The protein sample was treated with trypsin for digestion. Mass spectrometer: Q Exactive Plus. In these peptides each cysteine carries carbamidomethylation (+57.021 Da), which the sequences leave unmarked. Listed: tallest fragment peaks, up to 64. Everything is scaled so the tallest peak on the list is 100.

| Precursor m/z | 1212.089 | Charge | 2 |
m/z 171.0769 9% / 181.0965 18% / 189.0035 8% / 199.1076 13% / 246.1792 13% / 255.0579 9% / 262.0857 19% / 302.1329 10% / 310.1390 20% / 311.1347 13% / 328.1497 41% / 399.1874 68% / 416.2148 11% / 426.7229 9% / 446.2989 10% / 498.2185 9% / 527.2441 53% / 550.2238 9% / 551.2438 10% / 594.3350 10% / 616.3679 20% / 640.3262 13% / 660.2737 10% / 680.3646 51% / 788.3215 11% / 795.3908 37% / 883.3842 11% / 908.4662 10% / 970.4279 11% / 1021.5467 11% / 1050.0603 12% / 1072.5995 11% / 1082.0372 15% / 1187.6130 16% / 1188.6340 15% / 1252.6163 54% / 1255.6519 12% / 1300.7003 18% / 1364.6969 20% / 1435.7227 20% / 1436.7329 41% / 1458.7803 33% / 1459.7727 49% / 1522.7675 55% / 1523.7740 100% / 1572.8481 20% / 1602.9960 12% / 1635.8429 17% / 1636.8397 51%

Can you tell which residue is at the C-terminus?
Lysine (K)

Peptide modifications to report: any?
Reportable modification: yes; oxidation on M18.

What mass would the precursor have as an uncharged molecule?
With 1.00728 as the proton mass, (m/z − 1.00728) × 2 = 2422.163 Da.

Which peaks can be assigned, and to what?
246.1792 -> y2, 446.2989 -> y4, 680.3646 -> y6, 795.3908 -> y7, 908.4662 -> y8, 1021.5467 -> y9, 1364.6969 -> y12, 1435.7227 -> y13, 1522.7675 -> y14, 1635.8429 -> y15, 262.0857 -> b2, 660.2737 -> b6, 788.3215 -> b7, 616.3679 -> y6-CH4SO, 1187.6130 -> y11-CH4SO, 1300.7003 -> y12-CH4SO, 883.3842 -> b8-H2O, 970.4279 -> b9-H2O, 302.1329 -> int. TEA, 310.1390 -> int. PTE-H2O, 328.1497 -> int. PTE, 399.1874 -> int. PTEA, 527.2441 -> int. PTEAQ, 640.3262 -> int. PTEAQL, 1523.7740 -> y14 iso1

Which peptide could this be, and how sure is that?
CTPTEAQLSAIDDLIDSM[Oxidation]SLVK
P(correct): 0.99

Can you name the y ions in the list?
y2, y4, y6, y7, y8, y9, y12, y13, y14 and y15.

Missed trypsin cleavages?
Count: 0.

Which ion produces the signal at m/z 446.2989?
m/z 446.2989 represents y4, namely the last 4 residues (SLVK), charge 1+.